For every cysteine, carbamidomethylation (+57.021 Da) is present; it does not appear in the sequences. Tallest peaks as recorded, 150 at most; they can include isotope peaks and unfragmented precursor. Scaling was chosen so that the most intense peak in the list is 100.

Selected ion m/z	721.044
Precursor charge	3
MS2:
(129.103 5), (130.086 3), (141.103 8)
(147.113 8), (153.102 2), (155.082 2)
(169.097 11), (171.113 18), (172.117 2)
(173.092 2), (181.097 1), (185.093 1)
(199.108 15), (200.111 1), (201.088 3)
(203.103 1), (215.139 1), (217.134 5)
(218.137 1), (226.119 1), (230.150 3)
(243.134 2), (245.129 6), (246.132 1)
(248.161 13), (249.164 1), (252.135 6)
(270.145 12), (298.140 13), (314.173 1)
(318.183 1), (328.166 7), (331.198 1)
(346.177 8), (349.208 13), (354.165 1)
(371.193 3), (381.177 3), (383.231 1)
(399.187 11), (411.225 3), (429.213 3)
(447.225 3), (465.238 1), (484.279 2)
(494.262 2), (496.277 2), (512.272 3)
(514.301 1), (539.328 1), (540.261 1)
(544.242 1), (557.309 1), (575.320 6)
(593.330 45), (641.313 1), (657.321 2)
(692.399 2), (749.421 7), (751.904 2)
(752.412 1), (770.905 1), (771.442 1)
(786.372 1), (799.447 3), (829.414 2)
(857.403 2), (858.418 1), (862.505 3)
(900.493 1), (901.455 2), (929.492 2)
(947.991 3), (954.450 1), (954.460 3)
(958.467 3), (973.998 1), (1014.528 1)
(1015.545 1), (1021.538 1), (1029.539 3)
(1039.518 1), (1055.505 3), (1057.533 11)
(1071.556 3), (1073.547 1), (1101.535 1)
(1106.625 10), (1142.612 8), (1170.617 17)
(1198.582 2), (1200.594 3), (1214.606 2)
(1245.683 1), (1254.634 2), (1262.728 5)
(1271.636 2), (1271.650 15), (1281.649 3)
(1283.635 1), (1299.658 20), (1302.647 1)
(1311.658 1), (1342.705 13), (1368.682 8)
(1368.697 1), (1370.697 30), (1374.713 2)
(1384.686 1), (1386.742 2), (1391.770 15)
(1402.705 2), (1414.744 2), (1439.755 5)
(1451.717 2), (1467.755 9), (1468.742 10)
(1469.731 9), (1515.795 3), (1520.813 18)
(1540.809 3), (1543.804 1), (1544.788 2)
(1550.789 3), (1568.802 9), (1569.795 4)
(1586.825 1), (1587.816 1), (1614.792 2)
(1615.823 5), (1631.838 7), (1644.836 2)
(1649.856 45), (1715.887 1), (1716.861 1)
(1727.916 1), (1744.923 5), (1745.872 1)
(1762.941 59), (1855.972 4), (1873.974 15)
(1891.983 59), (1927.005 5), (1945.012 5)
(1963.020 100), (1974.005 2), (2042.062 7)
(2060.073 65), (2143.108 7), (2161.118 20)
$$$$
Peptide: TPAELEEERPFLGVPFTTK (99%)
Chemical formula: C99H153N23O31
Protein match: Fatty-acid amide hydrolase 2-B (LOC113492604, A0A7E5VCC2)
Location: 116-134
Organism: Trichoplusia ni
Neutral mass: 2160.110 Da
Explained peaks: y1 147.113, y2 248.161, y3 349.208, y4 496.277, y5 593.330, y6 692.399, y7 749.421, y8 862.505, y10 1106.625, y11 1262.728, y12 1391.770, y13 1520.813, y14 1649.856, y15 1762.941, y16 1891.983, y17 1963.020, y18 2060.073, b2 199.108, b3 270.145, b4 399.187, b5 512.272, b6 641.313, b9 1055.505, b14 1568.802, y1-H2O 129.103, y1-NH3 130.086, y2-H2O 230.150, y3-H2O 331.198, y5-H2O 575.320, y13-H2O^2 751.904, y14-H2O 1631.838, y15-H2O 1744.923, y16-H2O 1873.974, y17-H2O 1945.012, y18-H2O 2042.062, y18-H2O^2 1021.538, b2-H2O 181.097, b3-H2O 252.135, b4-H2O 381.177, b5-H2O 494.262, b13-H2O 1451.717, b14-H2O 1550.789, a2 171.113, a4 371.193, a5 484.279, a14 1540.809, precursor 2161.118, int(PA-CO) 141.103, int(PA) 169.097, int(AE-CO) 173.092, int(TT-H2O) 185.093, int(AE) 201.088, int(TT) 203.103, int(EL-CO) 215.139, int(PF-CO) 217.134, int(EL) 243.134, int(PF) 245.129, int(PAE) 298.140, int(AEL) 314.173, int(FLG) 318.183, int(PFT-H2O) 328.166, int(PFT) 346.177, int(PAEL) 411.225, int(PFTT) 447.225, int(PFLGV) 514.301, a2 13C 172.117, b2 13C 200.111, int(PF-CO) 13C 218.137, int(PF) 13C 246.132, y2 13C 249.164, y13-H2O^2 13C 752.412, b14 13C 1569.795

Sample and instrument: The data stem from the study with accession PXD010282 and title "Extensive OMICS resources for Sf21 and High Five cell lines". Species in the dataset: Spodoptera frugiperda and Trichoplusia ni. Digestion protease: trypsin. Fragment m/z values are singly charged equivalents where a charge could be assigned, and as recorded otherwise.